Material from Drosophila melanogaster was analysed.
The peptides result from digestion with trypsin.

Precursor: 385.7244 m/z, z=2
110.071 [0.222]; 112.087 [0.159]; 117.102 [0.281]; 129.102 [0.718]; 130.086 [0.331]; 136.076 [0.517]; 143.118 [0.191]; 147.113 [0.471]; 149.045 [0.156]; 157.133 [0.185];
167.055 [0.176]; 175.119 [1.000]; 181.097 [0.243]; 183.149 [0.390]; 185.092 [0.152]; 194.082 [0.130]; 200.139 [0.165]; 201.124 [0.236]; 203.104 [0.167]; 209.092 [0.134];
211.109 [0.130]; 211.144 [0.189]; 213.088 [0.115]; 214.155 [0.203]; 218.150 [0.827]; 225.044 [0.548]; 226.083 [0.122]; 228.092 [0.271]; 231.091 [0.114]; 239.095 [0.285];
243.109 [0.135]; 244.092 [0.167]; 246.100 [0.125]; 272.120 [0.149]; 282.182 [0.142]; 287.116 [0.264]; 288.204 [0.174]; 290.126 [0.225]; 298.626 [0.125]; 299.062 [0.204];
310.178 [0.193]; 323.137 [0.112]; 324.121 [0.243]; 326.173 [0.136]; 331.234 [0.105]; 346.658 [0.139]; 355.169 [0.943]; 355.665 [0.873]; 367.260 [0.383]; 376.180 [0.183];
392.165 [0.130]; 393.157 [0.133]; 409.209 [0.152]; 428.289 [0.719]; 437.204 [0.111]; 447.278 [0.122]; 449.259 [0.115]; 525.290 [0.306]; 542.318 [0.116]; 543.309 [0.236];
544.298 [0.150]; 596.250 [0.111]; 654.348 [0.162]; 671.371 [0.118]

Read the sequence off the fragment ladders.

The uncharged mass of the precursor at m/z 385.7244 (2+) is 769.434 Da.

y ions read from the C-terminal end; the starting point is water plus a proton (19.018):
y1 147.113: +128.095 = K
y2 218.150: +71.037 = A
y3 331.234: +113.084 = L/I
y4 428.289: +97.055 = P
y5 543.309: +115.020 = D
y6 671.371: +128.062 = Q
Delta (MH+ - last y): 99.07 = V

The spectrum is assigned to VQDPIAK, calculated mass 769.433 Da. The ladders do not distinguish L from I.

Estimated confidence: 0.99
Ion assignments: 129.10 y1-H2O+; 130.09 y1-NH3+; 147.11 y1+; 200.14 a2+; 201.12 y2-NH3+; 211.11 b2-NH3+; 218.15 y2+; 282.18 internal PIA; 326.17 internal DPI; 331.23 y3+; 428.29 y4+; 543.31 y5+; 654.35 y6-NH3+; 671.37 y6+